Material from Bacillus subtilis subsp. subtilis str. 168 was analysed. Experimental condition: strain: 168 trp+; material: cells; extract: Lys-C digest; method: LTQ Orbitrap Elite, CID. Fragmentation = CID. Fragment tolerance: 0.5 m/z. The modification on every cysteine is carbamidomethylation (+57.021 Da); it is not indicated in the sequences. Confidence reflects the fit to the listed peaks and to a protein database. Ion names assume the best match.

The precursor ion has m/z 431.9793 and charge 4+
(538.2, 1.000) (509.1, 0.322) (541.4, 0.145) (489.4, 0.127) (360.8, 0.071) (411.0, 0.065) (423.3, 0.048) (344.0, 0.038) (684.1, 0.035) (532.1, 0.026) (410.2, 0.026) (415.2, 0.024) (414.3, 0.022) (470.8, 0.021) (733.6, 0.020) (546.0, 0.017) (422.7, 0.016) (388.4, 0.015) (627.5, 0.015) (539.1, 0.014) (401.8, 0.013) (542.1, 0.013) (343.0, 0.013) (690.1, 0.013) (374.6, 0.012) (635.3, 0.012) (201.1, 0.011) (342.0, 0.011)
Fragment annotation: 489.4 [y8++], 470.8 [y11+++], 509.1 [y12+++], 538.2 [y13+++], 684.1 [b11++]
Peptide matches:
#1 LSDRYISDRFLPDK (0.99)
PTMs: none
Elemental formula: C77H121N21O24
Precursor mass error: -0.7 ppm
Backbone bonds with an ion: 5 of 13
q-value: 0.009
From protein: Negative regulator of genetic competence ClpC/MecB (clpC, P37571)
Location: 377-390
Neutral mass: 1723.888 Da
Stretches of unproven order: R4-I6, S7-L11, P12-K14